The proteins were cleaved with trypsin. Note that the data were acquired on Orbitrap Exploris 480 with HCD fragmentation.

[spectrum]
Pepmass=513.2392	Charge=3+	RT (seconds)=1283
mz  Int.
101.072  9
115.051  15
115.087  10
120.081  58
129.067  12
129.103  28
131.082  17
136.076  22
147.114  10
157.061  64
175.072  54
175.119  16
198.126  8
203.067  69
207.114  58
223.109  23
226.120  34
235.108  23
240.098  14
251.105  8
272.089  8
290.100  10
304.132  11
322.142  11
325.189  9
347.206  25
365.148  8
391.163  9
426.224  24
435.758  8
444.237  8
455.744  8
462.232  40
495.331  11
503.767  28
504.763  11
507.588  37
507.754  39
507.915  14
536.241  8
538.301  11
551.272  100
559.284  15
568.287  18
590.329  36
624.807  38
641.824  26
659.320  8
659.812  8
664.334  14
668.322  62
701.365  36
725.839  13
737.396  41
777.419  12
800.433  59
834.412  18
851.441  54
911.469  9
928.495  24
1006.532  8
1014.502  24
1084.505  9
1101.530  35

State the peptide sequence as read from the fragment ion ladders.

The precursor sits at m/z 513.2392 with charge 3+, so the neutral mass is 1536.696 Da.

y series, reading in from the C-terminus, initial value water plus a proton (19.018):
y1 175.119: +156.101 = R
y3 347.206: +172.087 = possibly A + T
y4 462.232: +115.026 = D
y5 590.329: +128.097 = K
y6 737.396: +147.067 = F
y7 851.441: +114.045 = N
y8 1014.502: +163.061 = Y
y9 1101.530: +87.028 = S
Subtract the last y ion from the whole peptide (MH+): 436.17 = a stretch that the mass alone does not identify

Reading from the N-terminal end, the b series starts at a proton (1.007):
b2 203.067: +202.060 = possibly A + M, or C + V, or D + S
b3 290.100: +87.033 = S

Across the two ladders, b 290.100 to the complement of y 1101.530: 147.08 = F

From these steps alone: <202.060>SFSYNFKD<172.087>R.

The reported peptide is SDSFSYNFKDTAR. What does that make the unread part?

- SD: calculated 202.059, observed 202.060
- TA: calculated 172.085, observed 172.087
Total: 1536.684 Da calculated, 1536.696 Da from the precursor.

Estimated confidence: confident
What each peak is: immonium F (120.081), immonium Y (136.076), a2 (175.072), y1 (175.119), b2 (203.067), SF-CO internal (207.114), y4-NH3 2+ (223.109), SF internal (235.108), SY internal (251.105), b3-H2O (272.089), b3 (290.100), SFS-H2O internal (304.132), SFS internal (322.142), y3 (347.206), SYN internal (365.148), y7 2+ (426.224), y4 (462.232), y8 2+ (507.754), y9 2+ (551.272), y5 (590.329), y10 2+ (624.807), y11-H2O 2+ (659.320), y11-NH3 2+ (659.812), y11 2+ (668.322), y12 2+ (725.839), y6 (737.396), y7-NH3 (834.412), y7 (851.441), y8 (1014.502), y9-NH3 (1084.505), y9 (1101.530)
Probable second peptide in the scan: QQFETQLKEMEK [z=3] - y1 (147.114), y4 (536.241), y5 (664.334), y6 (777.419), y8 (1006.532)